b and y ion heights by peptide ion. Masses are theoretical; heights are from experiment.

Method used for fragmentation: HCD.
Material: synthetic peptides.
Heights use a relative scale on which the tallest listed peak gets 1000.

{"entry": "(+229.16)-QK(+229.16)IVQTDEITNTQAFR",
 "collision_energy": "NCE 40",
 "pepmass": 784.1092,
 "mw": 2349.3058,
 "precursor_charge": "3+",
 "x": [120.081,175.119,322.187,358.247,393.224,414.789,464.323,521.283,528.352,578.876,622.331,636.390,700.911,715.487,736.374,757.453,807.977,828.571,837.421,864.998,915.522,927.639,950.505,997.049,1055.698,1079.548,1194.575,1271.772,1295.623,1400.815,1423.681,1522.750,1635.834],
 "rel_int": [210,730,100,830,130,810,610,120,430,130,210,1000,800,190,220,190,80,170,460,50,50,110,340,70,70,520,200,50,240,40,190,180,60],
 "ion": ["immonium F","y1","y2","b2++","y3","b3++","b4++","y4","b5++","b6++","y5","b7++","b8++","b2","y6","b9++","b10++","b3","y7","b11++","b12++","b4","y8","y15++","b5","y9","y10","b7","y11","b8","y12","y13","y14"]}

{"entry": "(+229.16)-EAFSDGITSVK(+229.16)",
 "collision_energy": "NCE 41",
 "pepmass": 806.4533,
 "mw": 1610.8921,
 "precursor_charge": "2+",
 "x": [359.213,376.276,430.250,475.344,562.376,577.318,663.424,664.350,776.508,779.377,833.529,836.399,948.556,949.483,1035.588,1050.531,1137.562,1182.657,1253.694],
 "rel_int": [1000,700,690,200,260,330,260,90,30,570,180,440,50,160,50,70,40,20,20],
 "ion": ["b1","y1","b2","y2","y3","b3","y4","b4","y5","b5","y6","b6","y7","b7","y8","b8","b9","y9","y10"]}

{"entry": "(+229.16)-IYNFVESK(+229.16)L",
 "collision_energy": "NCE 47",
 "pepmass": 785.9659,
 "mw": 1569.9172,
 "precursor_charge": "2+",
 "x": [343.254,489.360,506.318,576.392,620.361,705.434,767.429,804.503,866.497,951.571,995.540,1065.614,1228.677],
 "rel_int": [1000,130,410,280,700,170,290,70,100,50,70,40,20],
 "ion": ["b1","y2","b2","y3","b3","y4","b4","y5","b5","y6","b6","y7","y8"]}

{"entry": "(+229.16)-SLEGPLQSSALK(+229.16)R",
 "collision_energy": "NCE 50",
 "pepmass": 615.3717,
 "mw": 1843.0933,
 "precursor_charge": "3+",
 "x": [175.119,317.202,358.753,430.286,445.785,559.329,614.882,616.350,643.393,713.403,803.530,826.487,890.562,954.546,1018.621,1131.705,1228.757,1285.779,1414.822],
 "rel_int": [420,510,10,380,10,460,10,1000,20,60,40,90,80,30,40,40,20,30,10],
 "ion": ["y1","b1","y4++","b2","y6++","b3","y9++","b4","y10++","b5","y5","b6","y6","b7","y7","y8","y9","y10","y11"]}

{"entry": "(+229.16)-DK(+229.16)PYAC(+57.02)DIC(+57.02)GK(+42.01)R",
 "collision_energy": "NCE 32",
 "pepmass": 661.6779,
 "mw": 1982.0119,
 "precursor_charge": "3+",
 "x": [175.119,345.197,351.731,400.258,402.246,481.789,517.308,562.277,597.323,641.289,654.837,675.361,702.455,711.379,790.388,791.394,819.918,904.957,950.418,1021.455,1184.519,1281.571],
 "rel_int": [200,330,330,40,70,200,180,100,80,30,1000,410,40,120,50,80,250,80,60,50,20,70],
 "ion": ["y1","b1","b2++","b3++","y3","b4++","b5++","y4","b6++","y10++","b7++","y5","b2","b8++","y6","b9++","y11++","b11++","y7","y8","y9","y10"]}

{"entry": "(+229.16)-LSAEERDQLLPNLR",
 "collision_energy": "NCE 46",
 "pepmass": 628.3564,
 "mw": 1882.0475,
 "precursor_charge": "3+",
 "x": [175.119,250.153,288.203,343.254,402.246,430.286,458.258,499.299,501.323,515.772,562.830,579.801,612.383,627.352,630.366,636.343,692.885,725.467,741.412,759.409,770.908,853.525,968.552,1030.537,1158.595],
 "rel_int": [1000,30,150,320,70,350,60,640,320,300,50,340,200,70,340,150,60,110,20,110,20,130,70,30,10],
 "ion": ["y1","y4++","y2","b1","y3","b2","b6++","y4","b3","b7++","y9++","b8++","y5","y10++","b4","b9++","b10++","y6","b11++","b5","y13++","y7","y8","b7","b8"]}